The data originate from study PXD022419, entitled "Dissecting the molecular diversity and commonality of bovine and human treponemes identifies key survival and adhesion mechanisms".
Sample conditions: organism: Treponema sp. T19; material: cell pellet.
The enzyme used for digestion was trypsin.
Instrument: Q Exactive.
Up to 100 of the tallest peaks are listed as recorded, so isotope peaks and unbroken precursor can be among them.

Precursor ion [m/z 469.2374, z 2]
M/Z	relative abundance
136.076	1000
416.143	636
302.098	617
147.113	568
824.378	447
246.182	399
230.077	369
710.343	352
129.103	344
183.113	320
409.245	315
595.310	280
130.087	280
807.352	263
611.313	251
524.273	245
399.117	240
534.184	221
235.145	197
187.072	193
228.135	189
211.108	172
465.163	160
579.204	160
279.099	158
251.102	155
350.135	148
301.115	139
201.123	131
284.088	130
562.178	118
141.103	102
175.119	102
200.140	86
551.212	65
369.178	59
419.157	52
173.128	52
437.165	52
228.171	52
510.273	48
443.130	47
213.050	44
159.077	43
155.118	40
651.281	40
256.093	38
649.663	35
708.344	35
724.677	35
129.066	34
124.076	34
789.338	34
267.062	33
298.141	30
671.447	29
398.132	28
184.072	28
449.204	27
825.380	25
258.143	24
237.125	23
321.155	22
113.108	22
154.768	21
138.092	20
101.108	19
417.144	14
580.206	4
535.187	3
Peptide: INDADYVK
How sure: high, 99%
Lower-ranked matches: none
Molecular formula: C41H64N10O15 | Theoretical neutral mass: 936.4553 Da | Error: +5.3 ppm | Source protein: Cadherin domain-containing protein (HMPREF9195_00103, A0AA87THL0) | Residues: 274-281 | Stretches of unproven order: none
Ions assigned:
147.113: y1
246.182: y2
409.245: y3
524.273: y4
595.310: y5
710.343: y6
824.378: y7
228.135: b2
129.103: y1-H2O
130.087: y1-NH3
228.171: y2-H2O
807.352: y7-NH3
211.108: b2-NH3
200.140: a2
159.077: int. DA-CO
187.072: int. DA
230.077: int. ND
251.102: int. DY-CO
279.099: int. DY
301.115: int. NDA
302.098: int. DAD
350.135: int. ADY
416.143: int. NDAD
449.204: int. ADYV
465.163: int. DADY
101.108: imm. K
136.076: imm. Y
417.144: int. NDAD iso1
825.380: y7 iso1